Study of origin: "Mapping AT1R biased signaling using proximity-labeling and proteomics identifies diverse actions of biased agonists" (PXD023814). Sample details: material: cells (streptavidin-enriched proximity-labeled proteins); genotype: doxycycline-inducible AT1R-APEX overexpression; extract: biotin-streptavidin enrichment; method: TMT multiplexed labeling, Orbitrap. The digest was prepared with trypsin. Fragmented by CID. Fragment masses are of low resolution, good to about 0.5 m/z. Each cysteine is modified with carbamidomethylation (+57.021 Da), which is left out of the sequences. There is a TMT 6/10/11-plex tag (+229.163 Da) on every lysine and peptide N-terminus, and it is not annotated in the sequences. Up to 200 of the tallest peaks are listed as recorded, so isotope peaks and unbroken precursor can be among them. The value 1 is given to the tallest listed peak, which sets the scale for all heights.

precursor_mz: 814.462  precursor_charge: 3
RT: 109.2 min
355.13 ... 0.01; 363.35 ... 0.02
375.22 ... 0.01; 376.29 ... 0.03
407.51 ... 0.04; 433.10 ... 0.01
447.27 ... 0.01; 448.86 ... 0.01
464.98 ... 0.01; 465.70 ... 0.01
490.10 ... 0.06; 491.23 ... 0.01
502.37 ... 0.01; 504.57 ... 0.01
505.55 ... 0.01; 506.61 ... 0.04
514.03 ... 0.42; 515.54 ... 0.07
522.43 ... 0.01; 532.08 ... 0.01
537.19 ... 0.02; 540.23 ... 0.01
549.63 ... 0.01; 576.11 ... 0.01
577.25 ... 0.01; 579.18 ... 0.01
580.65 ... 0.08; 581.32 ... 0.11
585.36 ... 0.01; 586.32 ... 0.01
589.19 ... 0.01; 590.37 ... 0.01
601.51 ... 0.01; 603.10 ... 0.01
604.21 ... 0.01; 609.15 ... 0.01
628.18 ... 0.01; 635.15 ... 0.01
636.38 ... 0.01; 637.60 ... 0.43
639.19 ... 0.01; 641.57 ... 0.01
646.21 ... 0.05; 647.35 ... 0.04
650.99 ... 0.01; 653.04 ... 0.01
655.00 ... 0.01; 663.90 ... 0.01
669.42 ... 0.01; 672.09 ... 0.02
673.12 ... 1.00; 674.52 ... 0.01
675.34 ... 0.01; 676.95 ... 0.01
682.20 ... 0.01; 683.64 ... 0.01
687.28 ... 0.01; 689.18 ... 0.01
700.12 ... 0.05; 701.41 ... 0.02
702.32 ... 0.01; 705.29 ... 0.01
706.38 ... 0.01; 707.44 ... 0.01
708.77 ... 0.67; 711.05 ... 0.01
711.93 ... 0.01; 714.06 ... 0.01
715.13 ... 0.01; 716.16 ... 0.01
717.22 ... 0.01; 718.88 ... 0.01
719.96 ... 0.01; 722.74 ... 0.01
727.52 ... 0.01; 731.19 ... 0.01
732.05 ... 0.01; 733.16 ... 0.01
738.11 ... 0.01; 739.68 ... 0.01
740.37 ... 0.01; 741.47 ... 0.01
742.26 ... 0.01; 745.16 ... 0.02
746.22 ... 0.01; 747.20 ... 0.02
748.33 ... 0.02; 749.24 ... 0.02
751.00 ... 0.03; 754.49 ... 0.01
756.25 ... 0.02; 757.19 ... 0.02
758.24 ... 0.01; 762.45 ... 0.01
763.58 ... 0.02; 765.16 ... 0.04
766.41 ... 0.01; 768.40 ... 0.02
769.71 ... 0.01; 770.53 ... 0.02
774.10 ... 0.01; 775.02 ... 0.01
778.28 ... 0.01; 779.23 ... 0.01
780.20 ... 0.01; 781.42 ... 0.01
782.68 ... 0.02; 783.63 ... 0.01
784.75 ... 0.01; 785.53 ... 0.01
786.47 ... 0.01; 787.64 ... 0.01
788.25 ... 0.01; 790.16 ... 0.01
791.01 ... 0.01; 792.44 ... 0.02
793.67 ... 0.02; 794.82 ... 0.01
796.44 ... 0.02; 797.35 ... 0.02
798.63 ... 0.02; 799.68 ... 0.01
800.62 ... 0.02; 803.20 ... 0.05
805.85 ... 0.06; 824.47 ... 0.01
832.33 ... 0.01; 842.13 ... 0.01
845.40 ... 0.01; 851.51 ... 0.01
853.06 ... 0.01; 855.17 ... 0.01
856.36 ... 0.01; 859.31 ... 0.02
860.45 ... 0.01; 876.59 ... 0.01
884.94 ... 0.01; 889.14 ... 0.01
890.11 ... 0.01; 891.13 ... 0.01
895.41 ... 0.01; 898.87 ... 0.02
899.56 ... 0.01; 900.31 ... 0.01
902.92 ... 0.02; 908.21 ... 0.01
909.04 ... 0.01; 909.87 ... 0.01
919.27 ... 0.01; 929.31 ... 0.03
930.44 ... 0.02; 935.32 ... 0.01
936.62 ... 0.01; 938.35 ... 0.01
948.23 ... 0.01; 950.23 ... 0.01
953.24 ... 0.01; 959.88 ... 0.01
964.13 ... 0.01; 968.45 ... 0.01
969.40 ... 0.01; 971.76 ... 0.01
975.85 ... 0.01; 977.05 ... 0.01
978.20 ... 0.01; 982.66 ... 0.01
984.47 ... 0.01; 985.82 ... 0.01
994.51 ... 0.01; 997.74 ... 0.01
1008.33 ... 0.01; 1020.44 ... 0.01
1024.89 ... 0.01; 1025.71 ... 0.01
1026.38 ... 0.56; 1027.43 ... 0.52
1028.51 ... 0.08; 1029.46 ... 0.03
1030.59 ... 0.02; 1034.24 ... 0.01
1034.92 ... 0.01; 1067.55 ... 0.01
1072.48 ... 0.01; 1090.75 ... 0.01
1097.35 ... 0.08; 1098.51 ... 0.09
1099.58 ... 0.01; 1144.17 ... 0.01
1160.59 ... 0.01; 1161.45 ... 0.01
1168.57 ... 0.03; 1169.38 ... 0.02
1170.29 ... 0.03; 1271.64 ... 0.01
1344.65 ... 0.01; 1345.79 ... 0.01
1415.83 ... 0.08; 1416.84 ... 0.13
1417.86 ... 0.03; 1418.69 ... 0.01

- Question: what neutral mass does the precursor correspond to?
  2440.364 Da, found by subtracting 1.00728 from the m/z and multiplying the difference by 3.

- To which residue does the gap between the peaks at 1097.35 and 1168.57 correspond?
  With a residue mass of 71.04, alanine (A) matches the gap of 71.22.

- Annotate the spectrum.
  y6 (646.21); y9 (929.31); y10 (1026.38); y10^2 (514.03); y11 (1097.35); y12 (1168.57); b8^2 (580.65); b9^2 (637.60); b10^2 (673.12); b11 (1415.83); b11^2 (708.77); y12 iso1 (1169.38)

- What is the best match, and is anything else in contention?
  FLPLITDMLAAPPSVGVDISR (prob. 0.99)

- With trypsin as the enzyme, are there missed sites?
  None.

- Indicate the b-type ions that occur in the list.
  b8, b9, b10 and b11.

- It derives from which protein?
  Katanin p80 WD40 repeat-containing subunit B1 (KATNB1, Q9BVA0), residues 589 to 609.